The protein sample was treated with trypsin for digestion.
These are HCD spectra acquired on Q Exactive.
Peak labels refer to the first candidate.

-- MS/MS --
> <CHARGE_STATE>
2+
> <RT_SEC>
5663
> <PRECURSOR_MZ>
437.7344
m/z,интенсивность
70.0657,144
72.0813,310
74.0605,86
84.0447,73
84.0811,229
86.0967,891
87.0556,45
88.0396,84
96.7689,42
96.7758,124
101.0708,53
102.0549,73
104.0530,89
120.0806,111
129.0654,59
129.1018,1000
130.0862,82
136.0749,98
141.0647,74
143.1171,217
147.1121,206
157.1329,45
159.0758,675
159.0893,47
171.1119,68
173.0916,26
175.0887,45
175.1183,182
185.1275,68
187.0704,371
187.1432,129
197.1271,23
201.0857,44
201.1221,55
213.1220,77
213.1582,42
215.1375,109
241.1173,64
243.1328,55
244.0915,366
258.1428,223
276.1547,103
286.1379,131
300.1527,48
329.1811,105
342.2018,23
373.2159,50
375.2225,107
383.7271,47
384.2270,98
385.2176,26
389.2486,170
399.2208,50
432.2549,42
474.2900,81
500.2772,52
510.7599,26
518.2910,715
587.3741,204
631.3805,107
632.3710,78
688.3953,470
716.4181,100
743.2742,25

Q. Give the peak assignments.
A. {"imm T": 74.0605, "imm E-H2O": 84.0447, "imm L/I": 86.0967, "imm N": 87.0556, "a1": 102.0549, "y1": 175.1183, "b2": 244.0915, "a3": 329.1811, "y6(2+)": 373.2159, "y3": 389.2486, "y4-H2O": 500.2772, "y4": 518.2910, "y5": 631.3805}

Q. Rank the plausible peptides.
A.
  ENIELTR	highly likely

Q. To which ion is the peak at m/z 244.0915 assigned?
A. Ion: b2. m/z: 244.0915. Corresponds to the first 2 residues (EN), charge 1+.